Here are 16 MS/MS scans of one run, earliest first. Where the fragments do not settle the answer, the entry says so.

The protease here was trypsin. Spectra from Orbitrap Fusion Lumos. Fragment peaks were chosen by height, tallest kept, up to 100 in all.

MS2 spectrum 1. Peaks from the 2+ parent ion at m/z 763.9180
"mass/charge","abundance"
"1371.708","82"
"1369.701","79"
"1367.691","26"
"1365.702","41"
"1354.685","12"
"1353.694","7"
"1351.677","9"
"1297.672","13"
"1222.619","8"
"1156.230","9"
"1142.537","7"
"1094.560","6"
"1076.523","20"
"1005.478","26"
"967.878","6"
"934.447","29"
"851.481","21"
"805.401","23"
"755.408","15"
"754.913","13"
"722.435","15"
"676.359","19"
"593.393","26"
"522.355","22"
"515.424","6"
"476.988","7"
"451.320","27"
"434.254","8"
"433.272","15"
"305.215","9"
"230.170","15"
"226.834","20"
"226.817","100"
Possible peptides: {"[TMTpro]-QQN[Deamidated]EEAAK[TMTpro]": "moderate, 75%", "[TMTpro]-QQ[Deamidated]NEEAAK[TMTpro]": "very low, 20%"}
Neutral mass: 1525.821 Da
What each peak is (first sequence):
305.215 cleaved tag
433.272 b1
451.320 y1
522.355 y2
593.393 y3
676.359 b3
722.435 y4
754.913 p-H2O^2+
755.408 p-NH3^2+
805.401 b4
851.481 y5
934.447 b5
1005.478 b6
1076.523 b7
1094.560 y7

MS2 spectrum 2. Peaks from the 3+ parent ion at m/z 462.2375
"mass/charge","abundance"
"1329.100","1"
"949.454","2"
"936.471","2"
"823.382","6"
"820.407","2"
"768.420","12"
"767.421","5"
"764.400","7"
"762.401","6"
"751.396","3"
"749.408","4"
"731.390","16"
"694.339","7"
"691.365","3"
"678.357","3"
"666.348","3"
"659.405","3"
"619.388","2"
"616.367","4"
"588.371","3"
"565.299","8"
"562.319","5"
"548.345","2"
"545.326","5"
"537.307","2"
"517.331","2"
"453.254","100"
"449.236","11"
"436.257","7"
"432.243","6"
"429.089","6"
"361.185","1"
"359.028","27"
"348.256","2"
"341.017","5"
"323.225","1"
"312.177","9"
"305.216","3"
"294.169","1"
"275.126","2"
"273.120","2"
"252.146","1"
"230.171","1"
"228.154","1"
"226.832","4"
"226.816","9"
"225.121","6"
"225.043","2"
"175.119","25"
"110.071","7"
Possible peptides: {"[TMTpro]-MEQ[Deamidated]ELHHR": "very high, 99%"}
Explained intensity: 30%
Neutral mass: 1383.691 Da
What each peak is:
110.071 immonium H
175.119 y1
225.121 y3^2+
294.169 y2-H2O
305.216 cleaved tag
312.177 y2
436.257 b1
449.236 y3
537.307 a2
562.319 y4
565.299 b2
666.348 a3
691.365 y5
694.339 b3
820.407 y6
823.382 b4
936.471 b5
949.454 y7

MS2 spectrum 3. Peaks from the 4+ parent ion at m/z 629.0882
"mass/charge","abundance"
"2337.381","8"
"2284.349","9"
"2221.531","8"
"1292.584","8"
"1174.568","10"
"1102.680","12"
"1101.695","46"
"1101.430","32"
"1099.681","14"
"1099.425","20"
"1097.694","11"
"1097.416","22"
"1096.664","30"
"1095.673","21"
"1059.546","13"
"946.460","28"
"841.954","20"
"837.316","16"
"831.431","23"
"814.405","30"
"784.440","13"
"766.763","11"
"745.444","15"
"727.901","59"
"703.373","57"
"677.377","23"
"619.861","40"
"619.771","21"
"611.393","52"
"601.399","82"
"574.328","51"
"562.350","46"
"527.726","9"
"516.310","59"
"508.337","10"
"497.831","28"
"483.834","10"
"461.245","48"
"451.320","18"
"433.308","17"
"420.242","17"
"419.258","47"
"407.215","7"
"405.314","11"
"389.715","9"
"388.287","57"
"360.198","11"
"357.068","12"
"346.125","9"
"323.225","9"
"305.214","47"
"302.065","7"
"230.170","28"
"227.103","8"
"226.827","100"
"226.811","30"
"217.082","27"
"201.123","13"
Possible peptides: {"SEEK[TMTpro]K[TMTpro]EDIDQEITNAR": "very high, 99%"}
Explained intensity: 32%
Neutral mass: 2512.324 Da
What each peak is:
217.082 b2
305.214 cleaved tag
346.125 b3
360.198 y3
389.715 b4^2+
407.215 y7-H2O^2+
461.245 y4
574.328 y5
677.377 internal-K[TMTpro]ED
703.373 y6
727.901 b7^2+
784.440 b8^2+
814.405 y7-NH3
831.431 y7
841.954 b9^2+
946.460 y8
1059.546 y9
1174.568 y10

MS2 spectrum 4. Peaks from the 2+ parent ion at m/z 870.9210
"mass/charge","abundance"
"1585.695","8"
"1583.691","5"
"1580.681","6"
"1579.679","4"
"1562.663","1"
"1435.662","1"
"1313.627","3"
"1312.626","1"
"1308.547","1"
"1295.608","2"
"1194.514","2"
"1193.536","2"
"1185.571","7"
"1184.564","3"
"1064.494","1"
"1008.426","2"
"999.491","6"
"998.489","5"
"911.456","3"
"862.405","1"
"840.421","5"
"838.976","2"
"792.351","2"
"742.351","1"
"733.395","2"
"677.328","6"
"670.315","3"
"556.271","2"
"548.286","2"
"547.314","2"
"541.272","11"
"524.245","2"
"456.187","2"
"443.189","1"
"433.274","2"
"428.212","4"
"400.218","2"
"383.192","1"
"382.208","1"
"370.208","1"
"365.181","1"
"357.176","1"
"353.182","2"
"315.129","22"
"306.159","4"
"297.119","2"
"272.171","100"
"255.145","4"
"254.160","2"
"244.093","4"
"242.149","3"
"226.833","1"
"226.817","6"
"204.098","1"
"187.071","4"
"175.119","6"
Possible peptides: {"[TMTpro]-QNWSEDEIEMR": "high, 85%"}
Explained intensity: 13%
Neutral mass: 1739.827 Da
What each peak is:
175.119 y1
306.159 y2
433.274 b1
547.314 b2
548.286 y4
677.328 y5
733.395 b3
792.351 y6
862.405 p-NH3^2+
1008.426 y8
1064.494 b6
1193.536 b7
1194.514 y9
1308.547 y10
1435.662 b9

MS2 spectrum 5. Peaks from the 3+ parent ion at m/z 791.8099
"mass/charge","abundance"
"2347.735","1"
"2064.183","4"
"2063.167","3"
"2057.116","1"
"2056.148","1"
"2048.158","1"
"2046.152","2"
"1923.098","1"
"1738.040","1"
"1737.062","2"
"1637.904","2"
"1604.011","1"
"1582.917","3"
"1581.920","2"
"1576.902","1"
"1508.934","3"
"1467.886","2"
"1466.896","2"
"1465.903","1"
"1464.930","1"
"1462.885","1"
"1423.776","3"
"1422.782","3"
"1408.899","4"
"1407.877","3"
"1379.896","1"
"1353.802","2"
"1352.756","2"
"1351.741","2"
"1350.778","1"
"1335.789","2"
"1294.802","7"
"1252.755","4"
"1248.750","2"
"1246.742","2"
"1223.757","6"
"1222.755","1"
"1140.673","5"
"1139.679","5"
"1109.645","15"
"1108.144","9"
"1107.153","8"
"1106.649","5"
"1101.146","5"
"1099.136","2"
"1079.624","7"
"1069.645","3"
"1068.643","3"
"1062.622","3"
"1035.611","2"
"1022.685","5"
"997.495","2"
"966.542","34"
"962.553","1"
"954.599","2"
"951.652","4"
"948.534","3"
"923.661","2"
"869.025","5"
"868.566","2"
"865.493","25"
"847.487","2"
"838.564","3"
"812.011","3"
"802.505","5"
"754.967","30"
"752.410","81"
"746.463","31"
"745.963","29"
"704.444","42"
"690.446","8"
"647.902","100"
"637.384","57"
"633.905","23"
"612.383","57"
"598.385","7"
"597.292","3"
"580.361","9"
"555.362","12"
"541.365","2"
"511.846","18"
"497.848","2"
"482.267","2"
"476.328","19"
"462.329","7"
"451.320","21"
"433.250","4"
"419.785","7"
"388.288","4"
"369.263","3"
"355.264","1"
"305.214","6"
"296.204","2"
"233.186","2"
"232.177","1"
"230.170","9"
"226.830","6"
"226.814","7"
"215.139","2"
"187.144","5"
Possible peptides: {"[TMTpro]-K[TMTpro]TIASNAITIN[Deamidated]GEK[TMTpro]": "very high, 99%"}
Explained intensity: 75%
Neutral mass: 2372.408 Da
What each peak is:
187.144 internal-TI-CO
215.139 internal-TI
305.214 cleaved tag
369.263 b1^2+
419.785 b2^2+
433.250 y5^2+
451.320 y1
476.328 b3^2+
511.846 b4^2+
555.362 b5^2+
580.361 y2
612.383 b6^2+
637.384 y3
647.902 b7^2+
704.444 b8^2+
745.963 b9-H2O^2+
746.463 b9-H2O^2+ 13C
752.410 y4
754.967 b9^2+
802.505 b10-H2O^2+
838.564 b2
847.487 y5-H2O
865.493 y5
869.025 b11^2+
923.661 a3
948.534 y6-H2O
951.652 b3
966.542 y6
1022.685 b4
1079.624 y7
1223.757 b6
1294.802 b7
1351.741 y10
1407.877 b8
1422.782 y11
1423.776 y11 13C
1508.934 b9
1604.011 b10-H2O
1923.098 b13

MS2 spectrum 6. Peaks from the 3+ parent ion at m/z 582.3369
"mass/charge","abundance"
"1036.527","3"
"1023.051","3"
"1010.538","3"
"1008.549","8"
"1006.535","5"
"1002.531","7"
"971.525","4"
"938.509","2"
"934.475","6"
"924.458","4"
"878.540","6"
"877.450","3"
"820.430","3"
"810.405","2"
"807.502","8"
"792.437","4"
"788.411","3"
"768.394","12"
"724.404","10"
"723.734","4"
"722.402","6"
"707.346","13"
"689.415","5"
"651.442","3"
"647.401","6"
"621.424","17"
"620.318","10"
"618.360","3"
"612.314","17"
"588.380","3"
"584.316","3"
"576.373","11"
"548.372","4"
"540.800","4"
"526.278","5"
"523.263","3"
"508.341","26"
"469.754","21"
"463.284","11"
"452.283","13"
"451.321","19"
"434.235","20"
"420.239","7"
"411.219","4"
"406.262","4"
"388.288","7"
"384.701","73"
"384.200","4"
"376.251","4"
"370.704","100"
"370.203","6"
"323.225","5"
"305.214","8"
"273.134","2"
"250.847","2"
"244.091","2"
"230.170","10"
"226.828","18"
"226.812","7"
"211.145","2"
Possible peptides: {"[TMTpro]-ATD[Dehydrated]GHVAWLGK[TMTpro]": "low, 45%", "[TMTpro]-AT[Dehydrated]DGHVAWLGK[TMTpro]": "low, 40%"}
Neutral mass: 1743.989 Da
What each peak is (first sequence):
305.214 cleaved tag
376.251 b1
384.701 b5^2+
434.235 b6^2+
451.321 y1
469.754 b7^2+
508.341 y2
621.424 y3
768.394 b5
807.502 y4
878.540 y5

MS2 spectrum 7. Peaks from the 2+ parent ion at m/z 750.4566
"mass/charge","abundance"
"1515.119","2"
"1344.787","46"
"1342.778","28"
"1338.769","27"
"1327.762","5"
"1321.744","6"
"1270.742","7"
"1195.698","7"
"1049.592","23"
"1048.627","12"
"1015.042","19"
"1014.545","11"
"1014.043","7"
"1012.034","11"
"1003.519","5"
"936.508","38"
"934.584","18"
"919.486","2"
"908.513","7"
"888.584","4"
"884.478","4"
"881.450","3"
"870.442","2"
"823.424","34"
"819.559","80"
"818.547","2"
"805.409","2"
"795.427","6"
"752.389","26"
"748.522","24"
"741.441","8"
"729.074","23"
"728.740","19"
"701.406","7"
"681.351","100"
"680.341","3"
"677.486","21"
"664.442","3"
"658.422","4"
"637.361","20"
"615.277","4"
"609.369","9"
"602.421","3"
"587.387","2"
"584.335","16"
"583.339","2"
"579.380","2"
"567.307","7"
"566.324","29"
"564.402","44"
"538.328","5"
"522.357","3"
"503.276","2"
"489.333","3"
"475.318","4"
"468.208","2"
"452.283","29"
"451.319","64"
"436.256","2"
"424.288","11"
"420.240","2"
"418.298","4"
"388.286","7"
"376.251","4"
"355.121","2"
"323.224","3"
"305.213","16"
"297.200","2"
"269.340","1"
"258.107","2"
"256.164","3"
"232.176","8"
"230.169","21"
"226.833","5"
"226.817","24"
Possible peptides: {"[TMTpro]-FNN[Deamidated]AAIIK[TMTpro]": "very high, 99%"}
Explained intensity: 58%
Neutral mass: 1498.899 Da
What each peak is:
256.164 internal-AAI
258.107 internal-N[Deamidated]AA
305.213 cleaved tag
424.288 a1
451.319 y1
452.283 b1
538.328 a2
564.402 y2
566.324 b2
677.486 y3
681.351 b3
748.522 y4
752.389 b4
795.427 a5
805.409 b5-H2O
819.559 y5
823.424 b5
908.513 a6
919.486 b6-NH3
934.584 y6
936.508 b6
1048.627 y7
1049.592 b7

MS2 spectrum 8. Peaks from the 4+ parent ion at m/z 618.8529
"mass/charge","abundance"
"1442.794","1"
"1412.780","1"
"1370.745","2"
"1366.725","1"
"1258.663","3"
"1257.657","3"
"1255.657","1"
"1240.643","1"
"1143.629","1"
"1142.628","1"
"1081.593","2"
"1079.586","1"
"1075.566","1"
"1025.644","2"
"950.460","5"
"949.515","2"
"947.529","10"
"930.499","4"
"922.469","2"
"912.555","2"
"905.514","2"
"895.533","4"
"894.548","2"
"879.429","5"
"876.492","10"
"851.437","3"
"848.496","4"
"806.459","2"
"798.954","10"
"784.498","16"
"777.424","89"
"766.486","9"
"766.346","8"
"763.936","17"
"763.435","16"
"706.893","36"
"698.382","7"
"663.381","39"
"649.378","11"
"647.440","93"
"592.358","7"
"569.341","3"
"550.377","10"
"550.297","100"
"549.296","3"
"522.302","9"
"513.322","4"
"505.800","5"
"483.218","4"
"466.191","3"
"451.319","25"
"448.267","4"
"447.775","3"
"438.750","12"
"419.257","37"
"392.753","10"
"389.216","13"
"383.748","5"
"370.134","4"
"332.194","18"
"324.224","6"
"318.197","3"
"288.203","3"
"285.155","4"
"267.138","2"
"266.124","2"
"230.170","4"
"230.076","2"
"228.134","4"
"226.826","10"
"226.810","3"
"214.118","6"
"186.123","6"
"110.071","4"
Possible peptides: {"[TMTpro]-NMINVALN[Deamidated]NGTLQHPVK[TMTpro]": "moderate, 75%", "[TMTpro]-NMINVALNN[Deamidated]GTLQHPVK[TMTpro]": "very low, 25%"}
Neutral mass: 2471.382 Da
What each peak is (first sequence):
110.071 immonium H
186.123 internal-NV-CO
214.118 internal-NV
228.134 internal-IN
230.076 internal-N[Deamidated]N
266.124 internal-QH
285.155 internal-NVA
324.224 y3^2+
392.753 y4^2+
419.257 b1
448.267 y5-NH3^2+
451.319 y1
513.322 y6^2+
522.302 a2
550.297 b2
592.358 y8^2+
647.440 y3
649.378 y9^2+
663.381 b3
698.382 y10-NH3^2+
706.893 y10^2+
763.435 y11^2+
763.936 y11^2+ 13C
766.486 y4-H2O
777.424 b4
784.498 y4
798.954 y12^2+
848.496 y13^2+
876.492 b5
895.533 y5-NH3
905.514 y14^2+
912.555 y5
930.499 b6-NH3
947.529 b6
1025.644 y6
1412.780 y10

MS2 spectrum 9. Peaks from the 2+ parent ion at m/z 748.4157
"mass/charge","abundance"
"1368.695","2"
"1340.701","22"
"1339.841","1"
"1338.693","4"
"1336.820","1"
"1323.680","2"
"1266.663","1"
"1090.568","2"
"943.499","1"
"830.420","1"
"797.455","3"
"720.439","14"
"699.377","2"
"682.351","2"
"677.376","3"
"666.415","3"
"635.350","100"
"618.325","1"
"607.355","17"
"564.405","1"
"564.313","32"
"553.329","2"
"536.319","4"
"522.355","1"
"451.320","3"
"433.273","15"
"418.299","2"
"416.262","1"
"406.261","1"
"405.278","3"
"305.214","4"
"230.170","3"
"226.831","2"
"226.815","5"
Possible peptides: {"[TMTpro]-TFIMPGQ[Deamidated]QLR": "moderate, 80%", "[TMTpro]-TFIMPGQQ[Deamidated]LR": "very low, 5%"}
Neutral mass: 1494.817 Da
What each peak is (first sequence):
305.214 cleaved tag
406.261 b1
416.262 y3
553.329 b2
666.415 b3
682.351 y6-NH3
699.377 y6
797.455 b4
830.420 y7
943.499 y8
1090.568 y9

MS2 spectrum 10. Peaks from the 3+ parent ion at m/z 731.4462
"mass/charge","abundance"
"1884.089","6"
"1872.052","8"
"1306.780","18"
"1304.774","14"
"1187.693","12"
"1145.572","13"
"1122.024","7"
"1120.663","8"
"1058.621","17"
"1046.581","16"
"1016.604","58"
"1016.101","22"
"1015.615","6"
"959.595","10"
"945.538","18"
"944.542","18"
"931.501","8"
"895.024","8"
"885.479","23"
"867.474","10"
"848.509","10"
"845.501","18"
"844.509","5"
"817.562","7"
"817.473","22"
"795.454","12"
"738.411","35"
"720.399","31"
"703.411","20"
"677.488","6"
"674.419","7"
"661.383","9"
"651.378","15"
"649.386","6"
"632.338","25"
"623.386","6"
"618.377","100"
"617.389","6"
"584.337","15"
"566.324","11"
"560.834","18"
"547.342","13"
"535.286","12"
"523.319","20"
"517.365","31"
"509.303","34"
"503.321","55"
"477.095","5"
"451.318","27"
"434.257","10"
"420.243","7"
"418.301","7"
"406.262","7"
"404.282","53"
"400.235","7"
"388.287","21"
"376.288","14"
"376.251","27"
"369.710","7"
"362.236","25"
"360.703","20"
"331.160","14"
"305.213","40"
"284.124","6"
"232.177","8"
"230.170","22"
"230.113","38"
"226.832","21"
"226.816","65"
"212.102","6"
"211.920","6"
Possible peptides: {"[TMTpro]-VTGGQVLLN[Deamidated]GRDILK[TMTpro]": "very high, 99%"}
Explained intensity: 19%
Neutral mass: 2191.317 Da
What each peak is:
305.213 cleaved tag
376.288 a1
404.282 b1
451.318 y1
503.321 y6^2+
560.834 y7^2+
677.488 y3
844.509 y13^2+
895.024 y14^2+
959.595 b7
1120.663 y7
1187.693 b9

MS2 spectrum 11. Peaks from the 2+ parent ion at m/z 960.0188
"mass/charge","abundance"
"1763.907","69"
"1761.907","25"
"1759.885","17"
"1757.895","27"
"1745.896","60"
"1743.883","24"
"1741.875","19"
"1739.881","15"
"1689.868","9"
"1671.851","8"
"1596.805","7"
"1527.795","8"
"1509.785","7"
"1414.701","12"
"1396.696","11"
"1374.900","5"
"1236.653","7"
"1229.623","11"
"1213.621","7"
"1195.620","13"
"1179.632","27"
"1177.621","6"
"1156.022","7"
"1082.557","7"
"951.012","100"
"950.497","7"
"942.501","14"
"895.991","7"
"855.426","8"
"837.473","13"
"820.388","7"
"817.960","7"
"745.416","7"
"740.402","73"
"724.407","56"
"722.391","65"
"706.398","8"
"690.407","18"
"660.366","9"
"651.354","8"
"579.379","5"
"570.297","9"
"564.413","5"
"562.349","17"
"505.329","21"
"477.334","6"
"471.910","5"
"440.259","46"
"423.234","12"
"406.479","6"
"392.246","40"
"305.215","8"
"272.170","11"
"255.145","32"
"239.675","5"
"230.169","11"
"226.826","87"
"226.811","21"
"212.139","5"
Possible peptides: unassigned
Neutral mass: 1918.023 Da

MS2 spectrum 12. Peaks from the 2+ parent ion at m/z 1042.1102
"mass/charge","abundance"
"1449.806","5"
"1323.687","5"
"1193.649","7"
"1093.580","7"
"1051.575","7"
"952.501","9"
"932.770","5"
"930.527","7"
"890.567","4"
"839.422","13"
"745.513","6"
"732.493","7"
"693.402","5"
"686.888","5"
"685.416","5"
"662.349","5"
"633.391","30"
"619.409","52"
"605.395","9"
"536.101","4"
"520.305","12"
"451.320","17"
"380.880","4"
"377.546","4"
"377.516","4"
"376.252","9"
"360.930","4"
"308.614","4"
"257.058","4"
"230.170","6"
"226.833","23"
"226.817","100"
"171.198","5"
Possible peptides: {"[TMTpro]-ASGLPEAYVASLPAK[TMTpro] as its M+1 isotope": "very high, 99%"}
Explained intensity: 41%
Neutral mass: 2082.206 Da (M+1 peak)
What each peak is:
376.252 b1
451.320 y1
520.305 b3
605.395 a4
619.409 y3
633.391 b4
732.493 y4
890.567 y6
930.527 b7
1093.580 b8
1449.806 y11

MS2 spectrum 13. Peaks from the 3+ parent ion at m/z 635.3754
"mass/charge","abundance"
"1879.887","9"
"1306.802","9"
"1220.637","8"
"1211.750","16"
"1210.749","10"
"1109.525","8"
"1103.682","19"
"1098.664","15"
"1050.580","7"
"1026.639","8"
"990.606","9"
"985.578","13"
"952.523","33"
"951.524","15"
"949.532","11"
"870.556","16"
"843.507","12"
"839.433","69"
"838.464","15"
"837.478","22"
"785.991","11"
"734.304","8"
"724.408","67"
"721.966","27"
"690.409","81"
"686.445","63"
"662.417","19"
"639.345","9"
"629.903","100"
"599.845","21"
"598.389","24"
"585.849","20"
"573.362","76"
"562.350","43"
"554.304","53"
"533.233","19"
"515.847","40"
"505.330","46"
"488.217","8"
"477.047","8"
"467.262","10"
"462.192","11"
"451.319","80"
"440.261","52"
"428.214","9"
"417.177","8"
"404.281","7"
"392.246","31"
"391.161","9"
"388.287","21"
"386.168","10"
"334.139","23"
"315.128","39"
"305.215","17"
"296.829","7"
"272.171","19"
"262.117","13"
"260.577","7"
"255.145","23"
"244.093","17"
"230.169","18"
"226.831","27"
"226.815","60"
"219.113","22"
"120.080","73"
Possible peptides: {"AFDQAIIDK[TMTpro]FK[TMTpro]": "very high, 99%"}
Explained intensity: 39%
Neutral mass: 1903.104 Da
What each peak is:
120.080 immonium F
219.113 b2
305.215 cleaved tag
315.128 internal-DQA
334.139 b3
391.161 internal-FDQ
428.214 internal-DQAI
451.319 y1
462.192 b4
515.847 y3^2+
533.233 b5
573.362 y4^2+
598.389 y2
629.903 y5^2+
686.445 y6^2+
721.966 y7^2+
785.991 y8^2+
843.507 y9^2+

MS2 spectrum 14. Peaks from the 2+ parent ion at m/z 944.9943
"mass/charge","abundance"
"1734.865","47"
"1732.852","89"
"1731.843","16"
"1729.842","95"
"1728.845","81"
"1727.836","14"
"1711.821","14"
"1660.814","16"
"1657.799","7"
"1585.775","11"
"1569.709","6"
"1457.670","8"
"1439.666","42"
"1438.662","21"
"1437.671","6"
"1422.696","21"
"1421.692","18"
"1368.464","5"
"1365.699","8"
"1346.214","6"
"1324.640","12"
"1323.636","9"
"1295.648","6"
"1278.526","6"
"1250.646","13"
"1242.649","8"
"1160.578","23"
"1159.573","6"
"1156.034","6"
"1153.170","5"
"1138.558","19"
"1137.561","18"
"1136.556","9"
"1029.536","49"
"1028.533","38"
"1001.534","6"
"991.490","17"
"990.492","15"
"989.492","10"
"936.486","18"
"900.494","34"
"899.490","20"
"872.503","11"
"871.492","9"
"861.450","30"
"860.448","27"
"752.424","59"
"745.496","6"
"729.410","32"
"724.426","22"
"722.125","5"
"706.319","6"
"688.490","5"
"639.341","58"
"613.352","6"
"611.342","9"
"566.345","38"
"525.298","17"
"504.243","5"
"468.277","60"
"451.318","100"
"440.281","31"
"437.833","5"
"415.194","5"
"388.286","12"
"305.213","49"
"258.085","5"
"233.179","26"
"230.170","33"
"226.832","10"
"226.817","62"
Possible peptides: {"[TMTpro]-YGNLFEMYDK[TMTpro] as its M+1 isotope": "very high, 99%"}
Explained intensity: 52%
Neutral mass: 1887.974 Da (M+1 peak)
What each peak is:
305.213 cleaved tag
440.281 a1
451.318 y1
468.277 b1
504.243 internal-NLFE
525.298 b2
566.345 y2
611.342 a3
639.341 b3
724.426 a4
729.410 y3
752.424 b4
860.448 y4
861.450 y4 13C
871.492 a5
872.503 a5 13C
899.490 b5
900.494 b5 13C
989.492 y5
990.492 y5 13C
991.490 y5 13C2
1028.533 b6
1029.536 b6 13C
1136.556 y6
1137.561 y6 13C
1138.558 y6 13C2
1159.573 b7
1160.578 b7 13C
1437.671 b9
1438.662 b9 13C

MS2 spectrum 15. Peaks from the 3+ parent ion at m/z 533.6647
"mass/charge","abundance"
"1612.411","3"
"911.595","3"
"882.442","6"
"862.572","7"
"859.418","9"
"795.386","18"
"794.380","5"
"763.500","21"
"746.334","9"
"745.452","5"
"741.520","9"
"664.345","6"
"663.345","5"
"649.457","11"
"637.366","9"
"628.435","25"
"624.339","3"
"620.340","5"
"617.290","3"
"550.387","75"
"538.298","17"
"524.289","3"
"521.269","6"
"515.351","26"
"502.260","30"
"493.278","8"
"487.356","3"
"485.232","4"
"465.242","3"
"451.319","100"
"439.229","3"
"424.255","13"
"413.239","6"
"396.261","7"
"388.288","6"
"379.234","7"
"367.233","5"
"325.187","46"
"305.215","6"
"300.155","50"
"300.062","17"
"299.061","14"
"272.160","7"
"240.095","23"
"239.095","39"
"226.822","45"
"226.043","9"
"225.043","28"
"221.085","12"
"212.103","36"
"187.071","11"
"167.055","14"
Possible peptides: {"ADLIPNLVNVVK[TMTpro]": "very high, 99%"}
Explained intensity: 45%
Neutral mass: 1597.972 Da
What each peak is:
187.071 b2
272.160 a3
300.155 b3
305.215 cleaved tag
325.187 internal-IPN
413.239 b4
424.255 internal-PNLV
451.319 y1
538.298 internal-PNLVN
550.387 y2
624.339 b6
637.366 internal-PNLVNV
649.457 y3
763.500 y4
862.572 y5

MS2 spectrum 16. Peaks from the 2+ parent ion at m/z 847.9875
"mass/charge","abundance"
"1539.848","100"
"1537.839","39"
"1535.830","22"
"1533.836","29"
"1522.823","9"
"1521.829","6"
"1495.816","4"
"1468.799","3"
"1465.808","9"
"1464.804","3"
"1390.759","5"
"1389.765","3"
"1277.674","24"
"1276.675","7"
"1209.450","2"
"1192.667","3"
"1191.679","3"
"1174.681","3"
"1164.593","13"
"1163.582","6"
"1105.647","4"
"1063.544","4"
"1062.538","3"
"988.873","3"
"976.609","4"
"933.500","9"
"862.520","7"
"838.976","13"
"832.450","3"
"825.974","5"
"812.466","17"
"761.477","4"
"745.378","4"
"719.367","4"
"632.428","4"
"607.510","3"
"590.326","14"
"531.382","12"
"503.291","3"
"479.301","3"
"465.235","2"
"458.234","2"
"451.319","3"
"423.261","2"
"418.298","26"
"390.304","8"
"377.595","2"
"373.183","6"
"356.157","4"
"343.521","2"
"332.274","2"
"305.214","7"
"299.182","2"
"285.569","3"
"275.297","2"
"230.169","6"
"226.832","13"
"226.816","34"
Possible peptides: {"[TMTpro]-LLTETIESLNTR as its M+1 isotope": "very high, 99%"}
Explained intensity: 33%
Neutral mass: 1693.960 Da (M+1 peak)
What each peak is:
305.214 cleaved tag
373.183 y3-NH3
390.304 a1
418.298 b1
503.291 y4
531.382 b2
590.326 y5
632.428 b3
719.367 y6
761.477 b4
832.450 y7
838.976 p-NH3^2+
862.520 b5
933.500 y8
1062.538 y9
1063.544 y9 13C
1163.582 y10
1164.593 y10 13C
1191.679 b8
1276.675 y11
1277.674 y11 13C